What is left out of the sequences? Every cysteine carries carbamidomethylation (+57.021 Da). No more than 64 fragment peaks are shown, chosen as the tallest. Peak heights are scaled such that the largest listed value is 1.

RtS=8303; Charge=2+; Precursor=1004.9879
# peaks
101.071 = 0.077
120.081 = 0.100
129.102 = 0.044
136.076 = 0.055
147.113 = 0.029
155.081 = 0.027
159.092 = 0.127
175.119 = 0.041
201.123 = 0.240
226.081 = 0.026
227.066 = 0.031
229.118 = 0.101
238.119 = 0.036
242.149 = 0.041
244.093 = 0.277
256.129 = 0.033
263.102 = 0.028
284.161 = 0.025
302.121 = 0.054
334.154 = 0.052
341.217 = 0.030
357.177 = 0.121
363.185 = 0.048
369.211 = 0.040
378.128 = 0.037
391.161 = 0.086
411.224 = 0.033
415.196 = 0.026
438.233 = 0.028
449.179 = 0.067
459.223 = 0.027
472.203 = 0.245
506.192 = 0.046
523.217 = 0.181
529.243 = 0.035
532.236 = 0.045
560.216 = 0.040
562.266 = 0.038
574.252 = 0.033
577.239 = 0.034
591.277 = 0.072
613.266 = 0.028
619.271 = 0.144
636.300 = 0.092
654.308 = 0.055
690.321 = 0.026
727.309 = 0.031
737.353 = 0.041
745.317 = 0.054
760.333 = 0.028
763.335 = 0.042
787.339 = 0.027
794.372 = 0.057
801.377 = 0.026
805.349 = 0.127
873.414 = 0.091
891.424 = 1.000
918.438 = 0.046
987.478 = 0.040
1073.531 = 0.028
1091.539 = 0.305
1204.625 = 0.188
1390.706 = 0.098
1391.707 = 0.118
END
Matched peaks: y1 +K (147.113); y3 +SE (363.185); y4 +C (523.217); y5 +L (636.300); y6 +T (737.353); y7 +G (794.372); y8 +P (891.424); y10 +SL (1091.539); y11 +I (1204.625); y12 +W (1390.706); b2 +DI (229.118); b3 +Q (357.177); b4 +D (472.203); b5 +F (619.271); b6 +W (805.349); b7 +I (918.438); y1-H2O (129.102); y4-NH3 (506.192); y8-H2O (873.414); y9-NH3 (987.478); y10-H2O (1073.531); b6-H2O (787.339); a2 (201.123); a5 (591.277); internal-PG (155.081); internal-PGT-H2O (238.119); internal-IQ (242.149); internal-QD (244.093); internal-PGT (256.129); internal-DF (263.102); internal-FW (334.154); internal-LPGT (369.211); internal-QDF (391.161); internal-DFW (449.179); internal-PGTLC (529.243); internal-DFWI (562.266); internal-QDFW (577.239); imm Q (101.071); imm F (120.081); imm W (159.092); y12 13C (1391.707)
Rank 1: DIQDFWISLPGTLCSEK
Certainty: 0.99
Lower-ranked matches: none found
Theoretical neutral mass: 2007.9612 Da; Cleavages seen: 13 of 16; From protein: Glypican-1 (Gpc1, Q9QZF2); Protein positions: 387-403; Measured neutral mass: 2007.961 Da; Order taken from the database: D1-I2, S8-L9, S15-E16

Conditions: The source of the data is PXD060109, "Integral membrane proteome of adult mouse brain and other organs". Material from Mus musculus was analysed. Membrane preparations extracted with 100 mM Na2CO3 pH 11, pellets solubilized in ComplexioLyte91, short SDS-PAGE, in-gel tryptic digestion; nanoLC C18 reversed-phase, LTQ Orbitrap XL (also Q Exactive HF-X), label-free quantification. Proteins were digested with trypsin.